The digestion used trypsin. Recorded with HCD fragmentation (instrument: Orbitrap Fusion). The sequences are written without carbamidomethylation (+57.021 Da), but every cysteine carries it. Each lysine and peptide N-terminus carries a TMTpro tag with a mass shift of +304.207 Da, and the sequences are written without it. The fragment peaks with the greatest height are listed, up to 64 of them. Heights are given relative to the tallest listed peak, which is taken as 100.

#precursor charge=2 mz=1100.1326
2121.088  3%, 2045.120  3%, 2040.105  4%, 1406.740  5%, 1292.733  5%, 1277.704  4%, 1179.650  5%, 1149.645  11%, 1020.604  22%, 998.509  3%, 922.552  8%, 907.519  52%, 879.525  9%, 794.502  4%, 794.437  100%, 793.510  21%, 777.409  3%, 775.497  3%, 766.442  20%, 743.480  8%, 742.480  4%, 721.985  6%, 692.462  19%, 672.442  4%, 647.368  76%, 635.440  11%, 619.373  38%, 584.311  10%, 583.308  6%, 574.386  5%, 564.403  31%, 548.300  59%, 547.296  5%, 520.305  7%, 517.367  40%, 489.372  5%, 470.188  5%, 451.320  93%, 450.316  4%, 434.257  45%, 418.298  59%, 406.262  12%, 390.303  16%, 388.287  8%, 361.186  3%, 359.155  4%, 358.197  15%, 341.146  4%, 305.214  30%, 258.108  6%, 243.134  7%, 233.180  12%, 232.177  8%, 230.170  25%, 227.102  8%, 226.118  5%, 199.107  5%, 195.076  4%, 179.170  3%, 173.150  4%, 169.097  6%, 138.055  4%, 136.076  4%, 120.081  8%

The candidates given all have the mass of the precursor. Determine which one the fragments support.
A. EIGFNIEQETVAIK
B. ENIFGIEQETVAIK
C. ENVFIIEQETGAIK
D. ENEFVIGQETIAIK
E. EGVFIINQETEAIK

Best fit: C

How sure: 0.99
Interpreted peaks: 794.437 (b4) | 451.320 (y1) | 647.368 (b3) | 548.300 (b2) | 907.519 (b5) | 434.257 (b1) | 619.373 (a3) | 564.403 (y2) | 305.214 (cleaved tag) | 1020.604 (b6) | 793.510 (y5) | 766.442 (a4) | 692.462 (y4) | 406.262 (a1) | 635.440 (y3) | 1149.645 (b7) | 879.525 (a5) | 120.081 (immonium F) | 922.552 (y6) | 520.305 (a2) | 243.134 (internal IE) | 258.108 (internal EQ) | 1179.650 (y8) | 1406.740 (b9) | 1292.733 (y9) | 341.146 (internal QET-H2O) | 359.155 (internal QET) | 1277.704 (b8) | 361.186 (internal NVF) | 777.409 (b4-NH3) | 775.497 (y5-H2O)